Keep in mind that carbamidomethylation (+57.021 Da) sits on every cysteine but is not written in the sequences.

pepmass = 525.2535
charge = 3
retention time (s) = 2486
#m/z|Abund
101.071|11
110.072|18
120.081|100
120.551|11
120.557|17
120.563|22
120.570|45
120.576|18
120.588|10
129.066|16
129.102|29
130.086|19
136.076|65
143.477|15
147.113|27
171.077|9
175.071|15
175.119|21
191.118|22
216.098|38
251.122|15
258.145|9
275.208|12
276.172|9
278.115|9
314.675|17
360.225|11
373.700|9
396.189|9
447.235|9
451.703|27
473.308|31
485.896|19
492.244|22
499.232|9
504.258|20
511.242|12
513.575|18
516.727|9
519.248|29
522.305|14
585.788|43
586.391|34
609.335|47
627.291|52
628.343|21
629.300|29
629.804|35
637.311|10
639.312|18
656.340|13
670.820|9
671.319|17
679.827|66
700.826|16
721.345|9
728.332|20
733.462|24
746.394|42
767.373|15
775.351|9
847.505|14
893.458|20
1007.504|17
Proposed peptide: TNTSYNFHSFSIR, probability 99%
Modified residues: none | Calculated monoisotopic mass: 1572.7321 Da | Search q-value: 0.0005 | Neutral mass: 1572.739 Da
Matched peaks: y1 = 175.119 | y4 = 522.305 | y5 = 609.335 | y6 = 746.394 | y6++ = 373.700 | y7 = 893.458 | y7++ = 447.235 | y8 = 1007.504 | y8++ = 504.258 | y9++ = 585.788 | y10++ = 629.300 | y11++ = 679.827 | b2 = 216.098 | y11-H2O++ = 670.820 | y11-NH3++ = 671.319 | y12-NH3++ = 728.332 | p-H2O+++ = 519.248 | YN internal = 278.115 | immonium H = 110.072 | immonium F = 120.081 | immonium Y = 136.076 | y10++ isotope = 629.804

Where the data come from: The digesting enzyme was trypsin. MS used: Orbitrap Ascend.